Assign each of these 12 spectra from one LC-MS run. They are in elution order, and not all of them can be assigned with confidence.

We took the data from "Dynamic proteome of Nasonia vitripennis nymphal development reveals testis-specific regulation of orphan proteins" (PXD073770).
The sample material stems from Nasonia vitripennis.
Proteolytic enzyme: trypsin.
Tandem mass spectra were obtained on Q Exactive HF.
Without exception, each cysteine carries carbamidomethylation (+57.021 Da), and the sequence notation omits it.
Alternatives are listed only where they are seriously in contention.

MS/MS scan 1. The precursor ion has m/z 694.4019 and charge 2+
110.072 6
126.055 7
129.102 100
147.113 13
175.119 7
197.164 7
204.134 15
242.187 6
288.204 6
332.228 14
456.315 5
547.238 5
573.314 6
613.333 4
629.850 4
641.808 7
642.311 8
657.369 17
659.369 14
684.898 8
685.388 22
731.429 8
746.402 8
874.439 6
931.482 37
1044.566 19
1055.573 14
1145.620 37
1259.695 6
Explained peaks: 129.102 y1-H2O, 1145.620 y11, 931.482 y9, 685.388 precursor-NH3++, 1044.566 y10, 204.134 y2, 1055.573 b10, 659.369 y6, 332.228 y3, 147.113 y1, 746.402 y7, 684.898 precursor-H2O++, 242.187 b2, 573.314 y11++, 456.315 b4, 629.850 y12++
Possible sequences:
#1 KITIGQSPTEKGK at M+1 (confidence 99%)

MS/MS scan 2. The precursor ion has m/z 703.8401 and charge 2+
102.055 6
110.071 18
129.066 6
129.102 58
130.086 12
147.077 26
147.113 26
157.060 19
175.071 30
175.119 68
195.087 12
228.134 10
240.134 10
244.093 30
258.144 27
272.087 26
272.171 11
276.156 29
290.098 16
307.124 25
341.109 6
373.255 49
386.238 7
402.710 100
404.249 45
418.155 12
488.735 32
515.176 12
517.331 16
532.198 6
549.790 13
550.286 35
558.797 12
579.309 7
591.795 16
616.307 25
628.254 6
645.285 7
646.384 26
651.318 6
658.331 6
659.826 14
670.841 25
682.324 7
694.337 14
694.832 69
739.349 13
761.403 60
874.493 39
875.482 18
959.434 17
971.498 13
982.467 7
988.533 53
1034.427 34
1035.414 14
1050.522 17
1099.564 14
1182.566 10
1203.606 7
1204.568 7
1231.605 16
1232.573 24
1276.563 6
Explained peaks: 694.832 precursor-NH3++, 761.403 y6, 129.102 y1-H2O, 988.533 y8, 404.249 y3, 874.493 y7, 550.286 y9-NH3++, 244.093 internal DQ, 175.071 b2, 276.156 y2, 258.144 y2-H2O, 646.384 y5, 147.077 a2, 147.113 y1, 272.087 b3-H2O, 616.307 y10++, 157.060 b2-H2O, 517.331 y4, 290.098 b3, 1231.605 y10, 694.337 precursor-H2O++, 659.826 y11++, 1099.564 y9-NH3, 549.790 y9-H2O++, 971.498 y8-NH3, 515.176 b5-NH3, 130.086 y1-NH3, 558.797 y9++, 418.155 b4, 228.134 internal NL, 645.285 b6, 386.238 y3-H2O, 102.055 imm E, 628.254 b6-NH3, 532.198 b5, 651.318 y11-NH3++
Possible sequences:
#1 SSDQNLDEIKEK at M+1 (confidence 90%)

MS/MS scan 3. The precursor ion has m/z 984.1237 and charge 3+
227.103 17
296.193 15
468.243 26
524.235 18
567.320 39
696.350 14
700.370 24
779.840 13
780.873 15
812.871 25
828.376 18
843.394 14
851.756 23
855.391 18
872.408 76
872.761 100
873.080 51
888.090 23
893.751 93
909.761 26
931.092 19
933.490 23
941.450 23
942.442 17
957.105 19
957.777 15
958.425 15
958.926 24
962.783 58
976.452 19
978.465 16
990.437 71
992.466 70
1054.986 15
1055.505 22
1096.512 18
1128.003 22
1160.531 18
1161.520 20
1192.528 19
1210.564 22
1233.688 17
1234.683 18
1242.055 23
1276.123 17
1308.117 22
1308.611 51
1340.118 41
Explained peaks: 893.751 y22+++, 990.437 y16++, 962.783 precursor-CH4SO+++, 1308.611 b12-H2O, 1340.118 y22++, 567.320 b6, 468.243 b5, 812.871 y13++, 700.370 internal PVVEM[Oxidation]K, 1242.055 y20++, 1308.117 y22-CH4SO++, 1128.003 y18++, 1192.528 y19++, 1160.531 y19-CH4SO++, 296.193 internal PVV, 843.394 b8, 696.350 b7
Possible sequences:
#1 AAEPVVEM[Oxidation]KPEEPKMEM[Dioxidation]PQKDEMTK (confidence 15%)
#2 AAEPVVEMKPEEPKM[Dioxidation]EMPQKDEM[Oxidation]TK (confidence 10%)
#3 AAEPVVEM[Oxidation]KPEEPKM[Dioxidation]EMPQKDEMTK (confidence 10%)
#4 AAEPVVEM[Oxidation]KPEEPKMEMPQKDEM[Dioxidation]TK (confidence 5%)
These differ only in where the modification sits.

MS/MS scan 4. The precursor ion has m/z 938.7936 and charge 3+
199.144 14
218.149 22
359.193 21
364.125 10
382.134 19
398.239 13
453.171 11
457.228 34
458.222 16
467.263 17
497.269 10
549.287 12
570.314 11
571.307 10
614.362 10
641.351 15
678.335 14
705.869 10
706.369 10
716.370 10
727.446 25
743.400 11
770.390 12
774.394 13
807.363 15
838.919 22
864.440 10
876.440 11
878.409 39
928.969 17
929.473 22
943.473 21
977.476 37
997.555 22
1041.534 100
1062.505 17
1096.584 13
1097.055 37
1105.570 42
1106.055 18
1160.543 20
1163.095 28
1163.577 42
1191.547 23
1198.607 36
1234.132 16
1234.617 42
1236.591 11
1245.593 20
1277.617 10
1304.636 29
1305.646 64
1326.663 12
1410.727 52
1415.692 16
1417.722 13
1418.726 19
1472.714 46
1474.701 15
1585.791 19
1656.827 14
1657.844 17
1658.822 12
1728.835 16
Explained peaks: 1041.534 y20++, 1472.714 y13, 1105.570 y21++, 1097.055 y21-NH3++, 1198.607 y23++, 1163.095 y22++, 727.446 y6, 943.473 y18++, 359.193 y3, 1245.593 y10, 1585.791 y14, 1657.844 y15 isotope, 1234.132 y24++, 1415.692 y12, 1656.827 y15, 497.269 internal PVSAAA, 614.362 y5, 1277.617 y25++, 864.440 y16++
Possible sequences:
#1 GNSSAADQPVSAAALGGICNEDIRVPDK at M+2 (confidence 95%)

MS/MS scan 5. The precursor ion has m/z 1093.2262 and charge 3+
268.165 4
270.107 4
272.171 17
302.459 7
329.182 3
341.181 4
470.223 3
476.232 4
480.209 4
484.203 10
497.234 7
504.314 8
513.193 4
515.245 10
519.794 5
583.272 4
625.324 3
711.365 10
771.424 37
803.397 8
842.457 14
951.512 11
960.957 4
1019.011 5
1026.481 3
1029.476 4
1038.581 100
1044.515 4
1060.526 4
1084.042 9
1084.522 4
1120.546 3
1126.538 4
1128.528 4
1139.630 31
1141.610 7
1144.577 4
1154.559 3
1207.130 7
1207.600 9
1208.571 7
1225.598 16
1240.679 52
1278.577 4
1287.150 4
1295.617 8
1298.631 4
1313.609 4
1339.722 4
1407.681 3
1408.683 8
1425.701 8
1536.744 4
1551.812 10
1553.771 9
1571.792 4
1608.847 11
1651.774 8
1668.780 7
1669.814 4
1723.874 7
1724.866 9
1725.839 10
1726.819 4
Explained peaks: 1038.581 y10, 1240.679 y12, 771.424 y7, 1139.630 y11, 1225.598 b11, 842.457 y8, 1608.847 y16, 1551.812 y15, 484.203 internal PEEQ, 515.245 b5, 1725.839 b16, 1724.866 y17 isotope, 1553.771 b14, 1207.600 b11-H2O, 1425.701 b13, 1651.774 b15-NH3, 1295.617 b12-NH3, 1408.683 b13-NH3, 1208.571 b11-NH3, 1723.874 y17, 497.234 b5-H2O, 1668.780 b15, 1019.011 b19++, 519.794 y10++, 583.272 internal PEEQV, 1060.526 b20-H2O++, 1339.722 y13, 476.232 y4, 268.165 internal PVA, 960.957 b18-NH3++, 1536.744 b14-NH3, 1126.538 b10, 270.107 internal DGP, 625.324 b6-H2O, 329.182 y3-H2O
Possible sequences:
#1 QGETVKPEEQVSLQDGPDVTTPVAPVVEEAK at M+1 (confidence 90%)

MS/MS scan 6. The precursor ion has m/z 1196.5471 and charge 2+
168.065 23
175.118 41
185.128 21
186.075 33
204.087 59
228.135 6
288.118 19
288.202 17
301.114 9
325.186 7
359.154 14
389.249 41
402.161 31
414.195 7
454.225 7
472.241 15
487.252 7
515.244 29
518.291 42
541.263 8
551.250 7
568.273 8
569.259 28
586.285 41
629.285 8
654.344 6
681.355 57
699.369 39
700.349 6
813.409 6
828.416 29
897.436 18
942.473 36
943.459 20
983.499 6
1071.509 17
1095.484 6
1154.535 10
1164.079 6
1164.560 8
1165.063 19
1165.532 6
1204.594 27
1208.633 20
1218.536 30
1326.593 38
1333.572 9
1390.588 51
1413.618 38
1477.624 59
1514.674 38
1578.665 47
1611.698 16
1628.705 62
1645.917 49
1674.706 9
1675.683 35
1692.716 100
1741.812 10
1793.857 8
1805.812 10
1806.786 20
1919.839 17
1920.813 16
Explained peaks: 1692.716 y14, 1628.705 y14-CH4SO, 1477.624 y12, 681.355 y5, 1390.588 y11, 1578.665 y13, 518.291 y4, 586.285 b6, 389.249 y3, 175.118 y1, 699.369 b7, 1514.674 y13-CH4SO, 1326.593 y11-CH4SO, 1413.618 y12-CH4SO, 942.473 y7, 1675.683 y14-NH3, 402.161 internal TGEN, 1218.536 y9, 828.416 y6, 569.259 b6-NH3, 185.128 b2, 288.118 internal TGE, 897.436 b9-NH3, 288.202 y2, 1071.509 y8, 1919.839 y16, 472.241 b5, 1805.812 y15, 1333.572 y10, 1674.706 y14-H2O, 301.114 internal GEN, 568.273 b6-H2O, 325.186 b4-H2O, 414.195 internal GENI, 454.225 b5-H2O, 228.135 internal NI, 813.409 b8
Possible sequences:
#1 AITGENINTSGDM[Oxidation]ENFYETLR at M+1 (confidence 99%)

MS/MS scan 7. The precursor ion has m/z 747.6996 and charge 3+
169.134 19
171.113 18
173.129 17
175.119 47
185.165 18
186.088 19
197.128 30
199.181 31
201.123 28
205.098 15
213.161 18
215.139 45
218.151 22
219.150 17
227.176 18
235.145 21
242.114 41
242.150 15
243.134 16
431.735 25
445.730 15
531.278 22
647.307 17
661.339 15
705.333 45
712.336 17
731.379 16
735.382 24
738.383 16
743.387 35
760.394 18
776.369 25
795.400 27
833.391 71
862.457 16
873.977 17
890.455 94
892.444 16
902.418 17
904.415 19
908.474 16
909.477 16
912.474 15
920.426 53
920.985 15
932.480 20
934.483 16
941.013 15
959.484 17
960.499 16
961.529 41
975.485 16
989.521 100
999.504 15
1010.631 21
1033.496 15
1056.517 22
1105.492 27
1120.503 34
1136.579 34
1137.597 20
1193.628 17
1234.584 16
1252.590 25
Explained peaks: 989.521 b8, 890.455 b7, 833.391 y8, 920.426 y9, 705.333 y6, 961.529 a8, 743.387 b6, 201.123 y2-NH3, 776.369 y7, 218.151 y2, 186.088 internal GQ, 904.415 y17-NH3++, 902.418 y9-H2O, 862.457 a7, 205.098 internal FG, 661.339 b11++, 445.730 b7++
Possible sequences:
#1 LFRPDNFVFGQSGAGNNW[Oxidation]AK (confidence 35%)
#2 IFRPDNFVFGQSGAGNNW[Oxidation]AK (confidence 35%)
The sequence fits with Ile and with Leu.

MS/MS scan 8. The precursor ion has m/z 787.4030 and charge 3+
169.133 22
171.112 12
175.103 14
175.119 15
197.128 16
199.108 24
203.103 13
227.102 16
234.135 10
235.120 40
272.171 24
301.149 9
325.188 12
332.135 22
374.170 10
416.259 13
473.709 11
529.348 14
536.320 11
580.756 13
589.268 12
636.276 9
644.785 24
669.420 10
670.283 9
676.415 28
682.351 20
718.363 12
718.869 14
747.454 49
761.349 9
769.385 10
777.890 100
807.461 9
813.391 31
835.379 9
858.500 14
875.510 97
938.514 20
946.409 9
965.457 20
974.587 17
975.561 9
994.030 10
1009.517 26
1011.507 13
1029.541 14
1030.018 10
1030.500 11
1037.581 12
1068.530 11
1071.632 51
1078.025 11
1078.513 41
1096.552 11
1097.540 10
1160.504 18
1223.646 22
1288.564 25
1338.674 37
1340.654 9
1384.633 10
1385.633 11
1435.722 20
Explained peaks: 875.510 y7, 1071.632 y9, 747.454 y6, 676.415 y5, 1288.564 b11, 199.108 b2, 644.785 b11++, 1160.504 b10, 974.587 y8, 175.119 y1, 529.348 y4, 416.259 y3, 580.756 b10++, 171.112 a2, 325.188 internal QPV, 536.320 y9++, 473.709 b8++, 636.276 b11-NH3++, 946.409 b8
Possible sequences:
#1 TPSYMTHQVDQPVQAFIQLR at M+1 (confidence 99%)

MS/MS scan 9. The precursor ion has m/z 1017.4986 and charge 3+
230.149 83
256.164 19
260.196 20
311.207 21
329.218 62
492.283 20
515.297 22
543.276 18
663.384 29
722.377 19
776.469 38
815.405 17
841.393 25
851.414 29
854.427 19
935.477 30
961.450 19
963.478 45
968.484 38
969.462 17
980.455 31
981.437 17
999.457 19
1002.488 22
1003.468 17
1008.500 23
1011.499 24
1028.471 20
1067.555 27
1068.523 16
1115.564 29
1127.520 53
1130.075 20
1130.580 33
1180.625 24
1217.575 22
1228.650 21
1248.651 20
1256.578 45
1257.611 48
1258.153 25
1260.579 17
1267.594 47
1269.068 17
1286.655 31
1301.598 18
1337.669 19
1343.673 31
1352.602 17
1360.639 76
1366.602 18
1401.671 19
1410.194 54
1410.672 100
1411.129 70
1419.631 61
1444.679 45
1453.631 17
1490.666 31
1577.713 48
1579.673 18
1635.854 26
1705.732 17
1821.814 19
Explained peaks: 230.149 b2, 1360.639 y22++, 329.218 b3, 1419.631 y11, 1127.520 y9, 1577.713 y13, 1267.594 y21++, 1256.578 y10, 1490.666 y12, 980.455 y8, 1343.673 b11, 851.414 y7, 1115.564 b9, 1002.488 b8, 515.297 b4, 1228.650 b10, 311.207 b3-H2O, 492.283 y4, 260.196 y2, 722.377 y6, 1401.671 y23-NH3++
Possible sequences:
#1 TKVWTEQELLDKSAYEFEETETMLK at M+2 (confidence 99%)

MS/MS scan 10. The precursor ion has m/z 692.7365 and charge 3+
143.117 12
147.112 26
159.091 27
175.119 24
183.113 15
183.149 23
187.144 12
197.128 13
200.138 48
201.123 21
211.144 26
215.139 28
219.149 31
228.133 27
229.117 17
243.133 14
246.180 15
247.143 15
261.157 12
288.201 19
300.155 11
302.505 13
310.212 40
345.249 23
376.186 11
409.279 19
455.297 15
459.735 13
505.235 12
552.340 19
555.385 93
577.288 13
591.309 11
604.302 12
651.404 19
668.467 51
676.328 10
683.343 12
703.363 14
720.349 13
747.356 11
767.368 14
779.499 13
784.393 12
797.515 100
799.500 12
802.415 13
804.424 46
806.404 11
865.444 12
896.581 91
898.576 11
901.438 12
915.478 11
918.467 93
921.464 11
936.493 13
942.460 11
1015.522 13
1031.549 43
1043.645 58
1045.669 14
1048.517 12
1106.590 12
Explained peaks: 797.515 y7, 555.385 y5, 918.467 b8, 896.581 y8, 1043.645 y9, 668.467 y6, 200.138 a2, 804.424 b7, 1031.549 b9, 310.212 internal PIV, 219.149 b4-H2O++, 215.139 internal EL-CO, 228.133 b2, 147.112 y1, 211.144 internal LP, 345.249 y3, 183.149 internal LP-CO, 201.123 internal VE-CO, 409.279 internal PIVV, 229.117 internal VE, 247.143 internal FV, 246.180 y2, 455.297 b4, 243.133 internal EL, 459.735 b8++, 779.499 y7-H2O, 261.157 internal LF, 901.438 b8-NH3, 376.186 internal FVE
Possible sequences:
#1 NLKVGYENLFVELPIVVK at M+2 (confidence 99%)

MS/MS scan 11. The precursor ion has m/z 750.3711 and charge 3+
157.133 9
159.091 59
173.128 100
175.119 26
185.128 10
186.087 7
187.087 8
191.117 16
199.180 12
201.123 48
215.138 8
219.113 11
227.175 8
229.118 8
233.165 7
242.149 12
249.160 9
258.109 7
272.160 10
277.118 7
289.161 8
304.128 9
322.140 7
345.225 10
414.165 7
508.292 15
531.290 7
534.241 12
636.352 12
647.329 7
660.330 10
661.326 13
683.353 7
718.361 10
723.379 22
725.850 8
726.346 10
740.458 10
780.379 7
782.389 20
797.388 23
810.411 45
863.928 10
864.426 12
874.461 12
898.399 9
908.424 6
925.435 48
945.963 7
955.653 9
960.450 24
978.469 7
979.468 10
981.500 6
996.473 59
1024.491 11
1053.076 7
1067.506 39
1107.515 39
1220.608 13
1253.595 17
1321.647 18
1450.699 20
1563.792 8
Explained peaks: 173.128 a2, 201.123 b2, 1107.515 y8, 175.119 y1, 960.450 y7, 797.388 y6, 1450.699 y11, 782.389 y12++, 1321.647 y10, 661.326 y10++, 1220.608 y9, 864.426 y13++ isotope, 1024.491 y16++, 185.128 internal IA, 863.928 y13++, 726.346 y11++ isotope, 660.330 y5, 272.160 b3, 304.128 internal ASY-H2O, 157.133 internal IA-CO, 215.138 internal TI, 725.850 y11++, 289.161 y2, 1563.792 y12, 531.290 y4, 414.165 internal SYY, 322.140 internal ASY
Possible sequences:
#1 SIASYYIETIFYHELENR at M+1 (confidence 99%)

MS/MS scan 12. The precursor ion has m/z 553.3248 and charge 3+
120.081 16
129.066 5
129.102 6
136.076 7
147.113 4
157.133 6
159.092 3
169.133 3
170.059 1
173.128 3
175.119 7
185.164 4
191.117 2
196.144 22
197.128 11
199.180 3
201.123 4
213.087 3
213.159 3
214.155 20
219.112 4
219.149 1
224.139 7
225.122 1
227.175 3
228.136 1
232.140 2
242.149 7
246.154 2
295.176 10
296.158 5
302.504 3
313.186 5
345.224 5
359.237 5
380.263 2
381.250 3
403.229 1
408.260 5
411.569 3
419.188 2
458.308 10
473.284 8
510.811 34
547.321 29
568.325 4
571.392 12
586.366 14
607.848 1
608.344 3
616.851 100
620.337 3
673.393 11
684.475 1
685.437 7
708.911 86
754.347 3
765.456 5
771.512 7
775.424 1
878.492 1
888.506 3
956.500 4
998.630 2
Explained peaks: 616.851 y11++, 708.911 y13++, 547.321 precursor-H2O+++, 214.155 a2, 586.366 y5, 673.393 y12++, 295.176 b3-H2O, 473.284 y4, 685.437 y6, 224.139 b2-H2O, 175.119 y1, 242.149 b2, 408.260 b4-H2O, 765.456 y14++, 313.186 b3, 345.224 y3, 296.158 b3-NH3, 201.123 internal LS, 568.325 y10++, 185.164 internal LV-CO, 956.500 b9-NH3, 608.344 y11-NH3++, 173.128 internal LS-CO, 213.159 internal LV, 998.630 y9, 419.188 internal AIPD[Cation:Na], 232.140 y2, 225.122 b2-NH3, 607.848 y11-H2O++
Possible sequences:
#1 QIAIPDLSLVLQLGR with a sodium ion in place of a proton (+21.982 Da); the site is not settled (confidence 90%)